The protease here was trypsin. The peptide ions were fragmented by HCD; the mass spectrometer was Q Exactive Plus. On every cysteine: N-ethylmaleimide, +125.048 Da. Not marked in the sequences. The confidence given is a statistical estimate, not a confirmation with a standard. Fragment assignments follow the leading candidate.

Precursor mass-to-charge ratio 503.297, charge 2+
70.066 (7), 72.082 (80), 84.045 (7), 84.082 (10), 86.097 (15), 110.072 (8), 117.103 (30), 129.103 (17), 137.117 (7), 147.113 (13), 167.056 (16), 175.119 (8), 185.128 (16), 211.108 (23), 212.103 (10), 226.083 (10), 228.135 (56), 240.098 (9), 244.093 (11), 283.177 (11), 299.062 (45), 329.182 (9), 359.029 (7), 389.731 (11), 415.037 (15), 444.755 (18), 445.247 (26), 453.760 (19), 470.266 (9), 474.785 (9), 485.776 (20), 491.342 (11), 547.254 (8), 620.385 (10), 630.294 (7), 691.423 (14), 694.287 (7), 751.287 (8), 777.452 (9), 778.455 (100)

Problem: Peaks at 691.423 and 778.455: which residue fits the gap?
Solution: The separation is 87.032, consistent with serine (S) at residue mass 87.032.

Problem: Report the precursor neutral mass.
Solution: 1004.579 Da, calculated as (m/z − 1.00728) × 2.

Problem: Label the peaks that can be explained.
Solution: 185.128 y1 +R[Label:13C(6)15N(4)]; 491.342 y4 +GIK[Label:13C(6)15N(2)]; 620.385 y5 +E; 691.423 y6 +A; 778.455 y7 +S; 389.731 y7²⁺; 453.760 y8²⁺ +Q; 228.135 b2 +VQ; 444.755 y8-H2O²⁺; 445.247 y8-NH3²⁺; 211.108 b2-NH3; 72.082 immonium V; 84.045 immonium E-H2O; 86.097 immonium L/I

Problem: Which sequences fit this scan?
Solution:
1. VQSAEGIK[Label:13C(6)15N(2)]R[Label:13C(6)15N(4)] - 99%